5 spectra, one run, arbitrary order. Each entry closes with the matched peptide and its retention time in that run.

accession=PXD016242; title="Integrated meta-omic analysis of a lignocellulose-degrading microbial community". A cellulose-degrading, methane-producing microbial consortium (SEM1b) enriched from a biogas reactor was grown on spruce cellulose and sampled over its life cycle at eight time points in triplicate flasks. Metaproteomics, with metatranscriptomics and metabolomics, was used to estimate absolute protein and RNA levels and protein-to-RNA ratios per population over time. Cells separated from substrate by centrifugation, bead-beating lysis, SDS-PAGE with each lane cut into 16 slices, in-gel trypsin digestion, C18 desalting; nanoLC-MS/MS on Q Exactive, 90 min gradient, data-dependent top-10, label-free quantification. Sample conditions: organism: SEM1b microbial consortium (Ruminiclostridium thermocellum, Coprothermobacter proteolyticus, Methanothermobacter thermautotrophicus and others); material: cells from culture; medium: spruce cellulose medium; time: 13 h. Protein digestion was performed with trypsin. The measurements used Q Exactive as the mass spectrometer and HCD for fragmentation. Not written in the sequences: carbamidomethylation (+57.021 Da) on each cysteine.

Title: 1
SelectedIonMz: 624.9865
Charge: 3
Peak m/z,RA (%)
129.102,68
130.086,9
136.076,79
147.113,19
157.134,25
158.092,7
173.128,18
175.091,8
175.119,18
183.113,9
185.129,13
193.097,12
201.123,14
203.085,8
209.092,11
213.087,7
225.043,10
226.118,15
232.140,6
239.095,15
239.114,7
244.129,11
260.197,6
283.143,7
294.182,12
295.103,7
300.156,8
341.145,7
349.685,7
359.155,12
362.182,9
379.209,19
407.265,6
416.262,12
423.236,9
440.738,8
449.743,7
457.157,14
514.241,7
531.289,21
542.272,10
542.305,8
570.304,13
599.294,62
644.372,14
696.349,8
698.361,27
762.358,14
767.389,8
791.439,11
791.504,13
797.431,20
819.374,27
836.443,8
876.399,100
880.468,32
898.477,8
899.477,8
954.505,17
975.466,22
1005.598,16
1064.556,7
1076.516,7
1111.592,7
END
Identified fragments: 136.076 [Y immonium], 157.134 [a2], 158.092 [y1-NH3], 173.128 [internal VT-CO], 175.119 [y1], 183.113 [internal VT-H2O], 185.129 [b2], 201.123 [internal VT], 232.140 [y2], 239.114 [internal TH], 349.685 [b6++], 362.182 [y3-NH3], 379.209 [y3], 423.236 [b4], 440.738 [b8-H2O++], 449.743 [b8++], 514.241 [internal THFQ], 542.272 [y4], 542.305 [a5], 570.304 [b5], 599.294 [y5], 698.361 [b6], 762.358 [y6], 797.431 [b7], 819.374 [y7], 876.399 [y8], 880.468 [b8-H2O], 898.477 [b8], 899.477 [b8 13C], 975.466 [y9], 1076.516 [y10], 1111.592 [b11]
Matches:
1. AITHFQVTVGGYGYFGR [confident]
tR = 30.9 min

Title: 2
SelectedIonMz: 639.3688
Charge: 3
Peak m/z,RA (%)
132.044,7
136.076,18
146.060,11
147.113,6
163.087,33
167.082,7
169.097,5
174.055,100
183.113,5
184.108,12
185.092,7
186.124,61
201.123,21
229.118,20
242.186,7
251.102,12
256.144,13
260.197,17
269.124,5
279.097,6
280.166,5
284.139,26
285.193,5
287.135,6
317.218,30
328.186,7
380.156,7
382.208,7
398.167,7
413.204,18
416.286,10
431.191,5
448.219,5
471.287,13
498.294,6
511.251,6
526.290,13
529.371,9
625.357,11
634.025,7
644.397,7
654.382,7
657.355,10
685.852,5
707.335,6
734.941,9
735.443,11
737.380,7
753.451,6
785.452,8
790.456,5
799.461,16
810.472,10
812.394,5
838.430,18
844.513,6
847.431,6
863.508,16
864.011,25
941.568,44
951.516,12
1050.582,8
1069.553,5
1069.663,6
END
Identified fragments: 163.087 [a1], 242.186 [y2-H2O], 260.197 [y2], 285.193 [internal VGK], 287.135 [internal GGAT], 317.218 [y3], 328.186 [internal DLV], 413.204 [internal PSID], 416.286 [y4], 431.191 [b3-NH3], 448.219 [b3], 471.287 [y9++], 526.290 [internal PSIDL], 529.371 [y5], 625.357 [internal PSIDLV], 644.397 [y6], 685.852 [b13-NH3++], 734.941 [y15++], 735.443 [y15++ 13C], 790.456 [y16-H2O++], 799.461 [y16++], 844.513 [y8], 847.431 [b8], 863.508 [y17++], 864.011 [y17++ 13C], 941.568 [y9], 1069.663 [y10]
Matches:
1. W[Trp->Kynurenin]KEGGATLKPSIDLVGKI [probable]
tR = 25.8 min

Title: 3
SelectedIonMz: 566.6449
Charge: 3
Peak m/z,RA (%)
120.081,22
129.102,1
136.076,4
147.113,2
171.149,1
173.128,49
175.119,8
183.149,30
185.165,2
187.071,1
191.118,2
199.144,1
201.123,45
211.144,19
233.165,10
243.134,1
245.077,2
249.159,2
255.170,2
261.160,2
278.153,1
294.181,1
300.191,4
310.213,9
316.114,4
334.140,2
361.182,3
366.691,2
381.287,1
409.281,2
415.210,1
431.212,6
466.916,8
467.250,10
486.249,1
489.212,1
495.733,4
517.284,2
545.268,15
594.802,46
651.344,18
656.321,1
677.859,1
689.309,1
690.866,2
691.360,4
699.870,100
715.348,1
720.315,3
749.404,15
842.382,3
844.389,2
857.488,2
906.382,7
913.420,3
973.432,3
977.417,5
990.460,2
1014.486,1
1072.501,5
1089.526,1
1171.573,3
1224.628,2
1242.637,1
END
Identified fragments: 171.149 [internal VV-CO], 173.128 [a2], 175.119 [y1], 183.149 [internal PI-CO], 187.071 [internal GE], 199.144 [internal VV], 201.123 [b2], 211.144 [internal PI], 300.191 [b3], 310.213 [internal LVP], 361.182 [y3], 366.691 [y6++], 409.281 [internal VPIV], 431.212 [y7++], 466.916 [y12+++], 467.250 [y12+++ 13C], 495.733 [y8++], 517.284 [y4], 545.268 [y9++], 594.802 [y10++], 651.344 [y11++], 690.866 [y12-H2O++], 691.360 [y12-NH3++], 699.870 [y12++], 715.348 [y6-NH3], 749.404 [y13++], 844.389 [y7-NH3], 973.432 [y8-NH3], 990.460 [y8], 1072.501 [y9-NH3], 1089.526 [y9], 1171.573 [y10-NH3]
Matches:
1. SLVPIVVEQ[Deamidated]TNRGER [probable]
tR = 22.3 min

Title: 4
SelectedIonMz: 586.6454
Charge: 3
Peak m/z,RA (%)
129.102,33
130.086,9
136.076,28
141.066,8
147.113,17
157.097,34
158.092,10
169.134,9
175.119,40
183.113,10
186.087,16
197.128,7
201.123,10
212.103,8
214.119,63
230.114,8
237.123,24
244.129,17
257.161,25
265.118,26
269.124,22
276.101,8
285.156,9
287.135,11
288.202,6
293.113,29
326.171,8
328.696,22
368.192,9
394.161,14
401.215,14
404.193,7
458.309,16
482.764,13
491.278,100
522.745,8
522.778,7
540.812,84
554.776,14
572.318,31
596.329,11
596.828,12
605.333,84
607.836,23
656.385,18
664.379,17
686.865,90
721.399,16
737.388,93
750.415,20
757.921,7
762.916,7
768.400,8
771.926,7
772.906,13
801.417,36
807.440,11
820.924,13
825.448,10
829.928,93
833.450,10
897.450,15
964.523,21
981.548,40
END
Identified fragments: 129.102 [a2], 136.076 [Y immonium], 157.097 [b2], 158.092 [y1-NH3], 169.134 [internal VP-CO], 175.119 [y1], 186.087 [internal GGA], 197.128 [internal VP], 212.103 [internal GAT-H2O], 214.119 [b3], 230.114 [internal GAT], 237.123 [internal TY-CO], 257.161 [a4], 265.118 [internal TY], 285.156 [b4], 287.135 [y2-NH3], 293.113 [internal YQ[Deamidated]], 326.171 [internal Q[Deamidated]VP], 328.696 [y5++], 368.192 [b5-H2O], 394.161 [internal TYQ[Deamidated]], 401.215 [y3], 482.764 [y8-NH3++], 491.278 [y8++], 540.812 [y9++], 596.329 [y10-H2O++], 596.828 [y10-H2O++ 13C], 605.333 [y10++], 656.385 [y5], 686.865 [y11++], 737.388 [y12++], 768.400 [y6-NH3], 772.906 [y13++], 801.417 [y14++], 820.924 [y15-H2O++], 829.928 [y15++], 964.523 [y8-NH3], 981.548 [y8]
Matches:
1. VGGATYQ[Deamidated]VPVEVRPER [confident]
tR = 19.0 min

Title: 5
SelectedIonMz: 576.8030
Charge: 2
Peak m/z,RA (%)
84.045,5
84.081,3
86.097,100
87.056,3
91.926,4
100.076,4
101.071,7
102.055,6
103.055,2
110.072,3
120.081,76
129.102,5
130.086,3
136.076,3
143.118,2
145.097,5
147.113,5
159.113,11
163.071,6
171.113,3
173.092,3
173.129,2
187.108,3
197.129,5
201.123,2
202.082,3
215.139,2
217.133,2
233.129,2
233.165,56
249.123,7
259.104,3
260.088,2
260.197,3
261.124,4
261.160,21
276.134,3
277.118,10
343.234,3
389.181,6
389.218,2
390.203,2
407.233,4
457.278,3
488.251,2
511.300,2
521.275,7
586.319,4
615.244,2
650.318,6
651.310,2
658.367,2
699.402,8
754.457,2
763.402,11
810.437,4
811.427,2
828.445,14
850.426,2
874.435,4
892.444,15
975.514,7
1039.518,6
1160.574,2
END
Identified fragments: 84.045 [E-H2O immonium], 84.081 [K-NH3 immonium], 86.097 [L/I immonium], 87.056 [N immonium], 102.055 [E immonium], 120.081 [F immonium], 129.102 [y1-H2O], 130.086 [y1-NH3], 147.113 [y1], 233.165 [a2], 249.123 [internal FQ[Deamidated]-CO], 260.197 [y2], 261.160 [b2], 277.118 [internal FQ[Deamidated]], 343.234 [y3-CH4SO], 389.218 [y3-H2O], 390.203 [b3], 407.233 [y3], 457.278 [y4-CH4SO], 521.275 [y4], 586.319 [y5-CH4SO], 650.318 [y5], 699.402 [y6-CH4SO], 763.402 [y6], 828.445 [y7-CH4SO], 874.435 [y7-H2O], 892.444 [y7], 975.514 [y8-CH4SO], 1039.518 [y8]
Matches:
1. IFQ[Deamidated]LENM[Oxidation]LK [confident]
tR = 27.7 min